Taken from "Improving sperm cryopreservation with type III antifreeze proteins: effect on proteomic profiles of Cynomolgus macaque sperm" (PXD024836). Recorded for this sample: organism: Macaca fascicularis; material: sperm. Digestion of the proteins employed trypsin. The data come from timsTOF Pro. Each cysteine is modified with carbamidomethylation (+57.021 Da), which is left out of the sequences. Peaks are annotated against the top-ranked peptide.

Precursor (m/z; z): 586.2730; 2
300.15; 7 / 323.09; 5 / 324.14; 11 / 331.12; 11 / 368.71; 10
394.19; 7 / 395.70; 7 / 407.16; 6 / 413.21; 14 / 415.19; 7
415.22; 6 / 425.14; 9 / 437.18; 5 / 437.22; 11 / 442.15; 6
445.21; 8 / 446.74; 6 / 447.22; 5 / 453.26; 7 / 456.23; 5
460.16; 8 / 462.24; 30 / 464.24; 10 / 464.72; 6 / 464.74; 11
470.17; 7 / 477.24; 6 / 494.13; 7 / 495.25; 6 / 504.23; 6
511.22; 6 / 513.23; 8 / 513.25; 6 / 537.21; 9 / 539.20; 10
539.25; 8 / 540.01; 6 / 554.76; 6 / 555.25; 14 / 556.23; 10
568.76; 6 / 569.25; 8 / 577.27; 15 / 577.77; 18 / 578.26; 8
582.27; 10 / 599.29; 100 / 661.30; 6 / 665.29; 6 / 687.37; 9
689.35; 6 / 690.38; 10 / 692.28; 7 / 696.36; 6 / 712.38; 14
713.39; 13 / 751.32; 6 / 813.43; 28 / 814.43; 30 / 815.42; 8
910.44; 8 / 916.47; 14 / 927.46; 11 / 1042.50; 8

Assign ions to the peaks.
462.24 y3 +WTR, 599.29 y4 +H, 300.15 y4++, 712.38 y5 +I, 813.43 y6 +T, 927.46 y7 +N, 464.24 y7++, 1042.50 y8 +D, 460.16 b4, 445.21 y3-NH3, 582.27 y4-NH3, 910.44 y7-NH3, 513.23 y8-NH3++, 442.15 b4-H2O, 692.28 b6-H2O, 331.12 a3, 577.27 prec-H2O++, 324.14 internal HW, 464.74 y7++ isotope, 577.77 prec-H2O++ isotope

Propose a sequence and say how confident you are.
EDNTIHWTR
Confidence in the match: 99%